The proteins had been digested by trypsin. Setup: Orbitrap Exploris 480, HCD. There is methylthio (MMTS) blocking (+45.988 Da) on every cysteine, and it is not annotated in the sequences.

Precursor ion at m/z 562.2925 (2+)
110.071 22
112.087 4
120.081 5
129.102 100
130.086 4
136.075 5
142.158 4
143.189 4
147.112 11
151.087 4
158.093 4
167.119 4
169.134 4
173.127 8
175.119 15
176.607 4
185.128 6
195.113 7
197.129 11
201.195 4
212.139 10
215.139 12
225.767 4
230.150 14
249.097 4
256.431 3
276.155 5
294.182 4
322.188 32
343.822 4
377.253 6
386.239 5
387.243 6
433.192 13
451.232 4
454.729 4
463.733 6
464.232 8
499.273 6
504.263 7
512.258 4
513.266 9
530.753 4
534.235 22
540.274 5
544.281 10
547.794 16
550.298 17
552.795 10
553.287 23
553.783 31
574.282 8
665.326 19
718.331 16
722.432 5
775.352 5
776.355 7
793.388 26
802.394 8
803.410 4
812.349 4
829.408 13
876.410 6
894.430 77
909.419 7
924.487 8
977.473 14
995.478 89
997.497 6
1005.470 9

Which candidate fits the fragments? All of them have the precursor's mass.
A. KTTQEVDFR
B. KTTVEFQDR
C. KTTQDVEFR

The answer is C. Matched b and y ions stand at 8 for A, 5 for B and 11 for C.

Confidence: 0.99
Ion assignments: {"y8": 995.478, "y7": 894.430, "y2": 322.188, "prec-18^2+ isotope": 553.783, "y6": 793.388, "prec-18^2+": 553.287, "y5": 665.326, "y4": 550.298, "y1": 175.119, "y8-18": 977.473, "b2": 230.150, "b2-18": 212.139, "b7": 802.394, "b5": 574.282, "y6-17": 776.355, "immonium F": 120.081, "immonium R-17": 112.087, "y1-17": 158.093, "y3": 451.232}